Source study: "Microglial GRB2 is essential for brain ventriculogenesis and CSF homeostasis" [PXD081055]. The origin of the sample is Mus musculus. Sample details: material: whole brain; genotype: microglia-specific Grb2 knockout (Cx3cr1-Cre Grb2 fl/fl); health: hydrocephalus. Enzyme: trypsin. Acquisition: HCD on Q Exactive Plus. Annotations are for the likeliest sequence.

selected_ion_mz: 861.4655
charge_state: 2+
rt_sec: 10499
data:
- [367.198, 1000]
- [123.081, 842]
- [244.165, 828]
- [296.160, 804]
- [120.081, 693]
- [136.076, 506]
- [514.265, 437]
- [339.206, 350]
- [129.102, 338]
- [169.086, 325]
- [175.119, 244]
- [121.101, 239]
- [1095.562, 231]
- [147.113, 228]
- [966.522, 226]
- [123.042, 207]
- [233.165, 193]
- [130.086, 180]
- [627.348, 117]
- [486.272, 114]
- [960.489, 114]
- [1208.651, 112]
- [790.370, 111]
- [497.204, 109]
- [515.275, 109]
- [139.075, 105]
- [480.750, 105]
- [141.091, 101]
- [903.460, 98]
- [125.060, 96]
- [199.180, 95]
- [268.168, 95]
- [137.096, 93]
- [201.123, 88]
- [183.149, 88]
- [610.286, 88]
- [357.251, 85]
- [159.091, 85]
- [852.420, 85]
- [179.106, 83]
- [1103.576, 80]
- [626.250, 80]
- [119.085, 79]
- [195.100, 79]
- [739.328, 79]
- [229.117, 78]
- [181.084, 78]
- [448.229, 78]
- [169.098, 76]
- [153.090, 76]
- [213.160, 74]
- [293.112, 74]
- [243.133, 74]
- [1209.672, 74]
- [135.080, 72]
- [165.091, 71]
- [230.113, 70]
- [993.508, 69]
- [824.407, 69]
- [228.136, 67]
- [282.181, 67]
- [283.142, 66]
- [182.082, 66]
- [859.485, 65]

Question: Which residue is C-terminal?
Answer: Lysine (K).

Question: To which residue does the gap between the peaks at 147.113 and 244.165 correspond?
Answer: The gap equals 97.052 and corresponds to proline (P), which has a residue mass of 97.053.

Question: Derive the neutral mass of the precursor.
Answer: Neutral mass: 1720.916 Da; formula: (m/z − 1.00728) × 2.

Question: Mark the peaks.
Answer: 367.20 b4+; 244.17 y2+; 296.16 b3+; 120.08 imm. F; 136.08 imm. Y; 514.27 b5+; 129.10 y1-H2O+; 1095.56 y9+; 147.11 y1+; 966.52 y8+; 130.09 y1-NH3+; 627.35 b6+; 486.27 a5+; 960.49 b9+; 1208.65 y10+; 497.20 int. EGFY; 268.17 a3+; 357.25 y3+; 293.11 int. YE; 243.13 int. LE

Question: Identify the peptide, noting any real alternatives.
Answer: [Gln->pyro-Glu]-QLAAFLEGFYEIIPK
ID confidence: near certain

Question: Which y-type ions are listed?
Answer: y1, y2, y3, y8, y9 and y10.

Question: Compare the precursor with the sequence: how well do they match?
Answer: m/z calculated: 861.4611. Resulting error: +5.1 ppm.

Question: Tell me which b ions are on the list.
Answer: b3, b4, b5, b6 and b9.

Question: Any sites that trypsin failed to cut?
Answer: No, none.